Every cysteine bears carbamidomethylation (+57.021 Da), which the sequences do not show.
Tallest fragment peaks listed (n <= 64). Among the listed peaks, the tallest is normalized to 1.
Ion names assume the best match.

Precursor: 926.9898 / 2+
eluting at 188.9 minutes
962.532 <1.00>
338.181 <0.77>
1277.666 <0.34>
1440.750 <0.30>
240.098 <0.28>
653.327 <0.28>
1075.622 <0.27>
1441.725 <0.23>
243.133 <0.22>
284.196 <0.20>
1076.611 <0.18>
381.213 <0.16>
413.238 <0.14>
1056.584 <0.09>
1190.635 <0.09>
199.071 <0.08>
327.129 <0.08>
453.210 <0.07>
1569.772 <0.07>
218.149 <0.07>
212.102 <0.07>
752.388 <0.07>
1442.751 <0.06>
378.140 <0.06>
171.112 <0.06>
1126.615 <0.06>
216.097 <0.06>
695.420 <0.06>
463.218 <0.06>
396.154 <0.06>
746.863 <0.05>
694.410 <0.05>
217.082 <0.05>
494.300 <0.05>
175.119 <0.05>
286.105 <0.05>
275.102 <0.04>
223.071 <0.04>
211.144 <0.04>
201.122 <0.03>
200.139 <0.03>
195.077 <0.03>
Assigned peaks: y1+ 175.119 | y2+ 338.181 | y3+ 453.210 | y5+ 653.327 | y6+ 752.388 | y8+ 962.532 | y9+ 1075.622 | y10+ 1190.635 | y11+ 1277.666 | y12+ 1440.750 | y13+ 1569.772 | b2+ 171.112 | b3+ 284.196 | b4+ 413.238 | SI internal 201.122 | LP internal 211.144 | IE internal 243.133
Peptide candidates:
#1 GIIEYSDLPLVSIDYR, 0.99
Modified residues: none; Formula: C85H133N19O27; Precursor error: +1.7 ppm; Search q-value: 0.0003; Order taken from the database: G1-I2, P9-L10, S12-I13

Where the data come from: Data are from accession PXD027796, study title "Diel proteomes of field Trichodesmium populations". Sample details: organism: Trichodesmium; material: colonies of mixed morphology; setting: open ocean surface, subtropical Atlantic; extract: SDS protein extract, tryptic digest. Enzyme used for proteolysis: trypsin. The experiment used Q Exactive HF as its mass spectrometer.